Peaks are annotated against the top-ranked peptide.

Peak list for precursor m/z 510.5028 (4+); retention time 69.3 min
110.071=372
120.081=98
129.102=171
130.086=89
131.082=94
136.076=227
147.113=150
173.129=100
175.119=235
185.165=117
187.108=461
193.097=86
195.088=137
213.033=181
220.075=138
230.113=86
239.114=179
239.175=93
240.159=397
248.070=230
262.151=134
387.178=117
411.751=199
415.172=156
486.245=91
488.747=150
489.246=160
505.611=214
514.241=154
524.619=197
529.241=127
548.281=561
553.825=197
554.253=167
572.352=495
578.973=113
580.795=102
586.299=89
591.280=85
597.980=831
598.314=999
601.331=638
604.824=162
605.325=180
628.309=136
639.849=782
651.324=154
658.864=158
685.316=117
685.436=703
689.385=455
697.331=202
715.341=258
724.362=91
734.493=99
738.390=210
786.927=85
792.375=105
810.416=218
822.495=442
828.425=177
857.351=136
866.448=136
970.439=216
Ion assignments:
y1 +R 175.119
y5 572.352
y6 +L 685.436
y7 +H 822.495
y7^2+ 411.751
y10^2+ +GNI 553.825
y12^2+ +GD 639.849
y13^2+ +V 689.385
y14^3+ +H 505.611
y15^3+ +G 524.619
y16^3+ +Y 578.973
y17^3+ +G 597.980
y18^3+ +C[Carbamidomethyl] 651.324
y18^4+ 488.747
b2 +SC[Carbamidomethyl] 248.070
a2 220.075
int GH 195.088
int GYGH 415.172
imm H 110.071
imm Y 136.076
y17^3+ isotope 598.314
Best hit: SC[Carbamidomethyl]GYGHVGDGNIHLNIAVR
Confidence in the match: confident
PTMs: carbamidomethylation on C2
Molecular formula: C86H135N29O27S
Error: +0.9 ppm
Intensity explained: 50%
Bond coverage: 12 of 18
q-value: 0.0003
From protein: D-2-hydroxyglutarate--pyruvate transhydrogenase DLD3 (DLD3, P39976)
Location: 408-426
Precursor neutral mass: 2037.982 Da
Order not fixed by the main ion series: G8-D9, G10-I12, N15-V18

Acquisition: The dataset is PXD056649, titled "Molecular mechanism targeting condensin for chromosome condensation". The material is from Saccharomyces cerevisiae. Experimental condition: material: recombinant full-length Sgo1 with condensin holo-complex; treatment: BS3 crosslinking; extract: gel band, GluC then trypsin digest. Protease used: trypsin. The spectra were recorded on Orbitrap Fusion Lumos.